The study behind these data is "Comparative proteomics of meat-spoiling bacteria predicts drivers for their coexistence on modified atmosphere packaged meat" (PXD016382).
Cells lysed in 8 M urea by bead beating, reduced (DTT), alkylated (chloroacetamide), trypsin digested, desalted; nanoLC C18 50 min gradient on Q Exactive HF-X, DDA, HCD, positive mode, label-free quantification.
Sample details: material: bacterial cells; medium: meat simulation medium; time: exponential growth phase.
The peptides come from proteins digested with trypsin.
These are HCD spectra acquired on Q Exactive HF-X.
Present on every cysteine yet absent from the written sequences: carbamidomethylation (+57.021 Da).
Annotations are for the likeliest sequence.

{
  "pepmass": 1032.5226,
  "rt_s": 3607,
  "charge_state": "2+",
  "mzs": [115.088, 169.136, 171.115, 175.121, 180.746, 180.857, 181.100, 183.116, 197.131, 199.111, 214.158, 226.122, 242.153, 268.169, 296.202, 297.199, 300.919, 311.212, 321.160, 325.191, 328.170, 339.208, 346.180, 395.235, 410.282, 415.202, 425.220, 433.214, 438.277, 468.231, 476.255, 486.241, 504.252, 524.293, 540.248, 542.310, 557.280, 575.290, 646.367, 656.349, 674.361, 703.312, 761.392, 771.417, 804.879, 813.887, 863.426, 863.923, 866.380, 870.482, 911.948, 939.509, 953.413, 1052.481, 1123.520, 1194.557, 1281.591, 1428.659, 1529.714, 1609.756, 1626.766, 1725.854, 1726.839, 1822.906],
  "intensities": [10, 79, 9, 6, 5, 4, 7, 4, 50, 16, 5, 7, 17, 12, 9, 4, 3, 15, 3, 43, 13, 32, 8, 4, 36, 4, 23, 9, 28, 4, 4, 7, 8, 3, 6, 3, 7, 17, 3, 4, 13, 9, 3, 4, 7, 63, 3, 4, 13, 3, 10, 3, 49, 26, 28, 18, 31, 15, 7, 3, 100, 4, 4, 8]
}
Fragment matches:
| m/z | ion |
|---|---|
| 175.121 | y1 +R |
| 425.220 | y3 +SY |
| 540.248 | y4 +D |
| 703.312 | y5 +Y |
| 866.380 | y6 +Y |
| 953.413 | y7 +S |
| 1052.481 | y8 +V |
| 1123.520 | y9 +A |
| 1194.557 | y10 +A |
| 1281.591 | y11 +S |
| 1428.659 | y12 +F |
| 1529.714 | y13 +T |
| 1626.766 | y14 +P |
| 813.887 | y14(2+) |
| 863.426 | y15(2+) +V |
| 911.948 | y16(2+) +P |
| 242.153 | b3 +AGI |
| 339.208 | b4 +P |
| 438.277 | b5 +V |
| 870.482 | b9 |
| 321.160 | y2-17 |
| 804.879 | y14-18(2+) |
| 214.158 | a3 |
| 311.212 | a4 |
| 410.282 | a5 |
| 169.136 | internal-PV-28 |
| 171.115 | internal-GI |
| 181.100 | internal-PT-18 |
| 197.131 | internal-PV |
| 199.111 | internal-PT |
| 268.169 | internal-GIP |
| 328.170 | internal-PTF-18 |
| 346.180 | internal-PTF |
| 395.235 | internal-PVPT |
| 433.214 | internal-PTFS |
| 504.252 | internal-PTFSA |
| 575.290 | internal-PTFSAA |
| 863.923 | y15(2+) M+1 |
Candidates, best first:
  AGIPVPTFSAAVSYYDSYR, 0.99
PTMs: none; Theoretical neutral mass: 2063.0000 Da; Precursor mass error: +14.8 ppm; Share of listed intensity explained: 82%; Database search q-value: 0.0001; Species: Brochothrix thermosphacta; Precursor neutral mass: 2063.031 Da; Residues whose order the peaks leave open: A1-I3, S17-Y18